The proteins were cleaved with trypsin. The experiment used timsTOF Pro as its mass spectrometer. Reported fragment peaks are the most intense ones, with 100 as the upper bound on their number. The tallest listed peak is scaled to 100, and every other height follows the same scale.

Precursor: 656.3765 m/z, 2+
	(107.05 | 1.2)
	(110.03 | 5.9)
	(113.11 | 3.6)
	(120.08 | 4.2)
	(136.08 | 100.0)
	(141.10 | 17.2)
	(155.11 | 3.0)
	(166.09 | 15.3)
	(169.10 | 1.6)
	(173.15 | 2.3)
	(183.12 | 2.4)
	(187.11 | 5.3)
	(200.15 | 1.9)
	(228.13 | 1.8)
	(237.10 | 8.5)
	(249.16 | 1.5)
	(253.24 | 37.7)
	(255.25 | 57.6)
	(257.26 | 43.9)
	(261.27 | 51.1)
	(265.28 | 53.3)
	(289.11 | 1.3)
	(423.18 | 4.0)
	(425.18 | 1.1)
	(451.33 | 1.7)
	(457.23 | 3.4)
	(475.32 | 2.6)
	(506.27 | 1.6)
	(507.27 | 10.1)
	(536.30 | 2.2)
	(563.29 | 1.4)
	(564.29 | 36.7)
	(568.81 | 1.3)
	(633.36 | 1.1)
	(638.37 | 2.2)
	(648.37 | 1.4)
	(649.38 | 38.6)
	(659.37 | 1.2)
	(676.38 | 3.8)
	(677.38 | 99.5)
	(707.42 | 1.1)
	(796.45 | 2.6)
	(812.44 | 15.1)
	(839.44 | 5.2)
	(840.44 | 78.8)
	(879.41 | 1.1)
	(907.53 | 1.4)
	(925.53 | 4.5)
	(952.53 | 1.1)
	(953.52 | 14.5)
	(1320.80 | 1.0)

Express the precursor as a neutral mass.
Subtract 1.00728 from the m/z and multiply the result by 2: 1310.738 Da.

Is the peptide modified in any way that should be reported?
Yes. Mods: a TMTpro tag on the N-terminus.

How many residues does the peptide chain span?
Its length is 9 residues.

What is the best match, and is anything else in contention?
1. (tmtpro)-SDGIYIINL (confidence 95%)

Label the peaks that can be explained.
136.08 (Y immonium), 677.38 (b4), 840.44 (b5), 649.38 (a4), 564.29 (b3), 812.44 (a5), 953.52 (b6), 507.27 (b2), 925.53 (a6), 536.30 (a3), 228.13 (y2-18), 659.37 (b4-18)

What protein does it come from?
Small ribosomal subunit protein uS2 (Rpsa, P38982), residues 43 to 51 (shared; other genes: 4).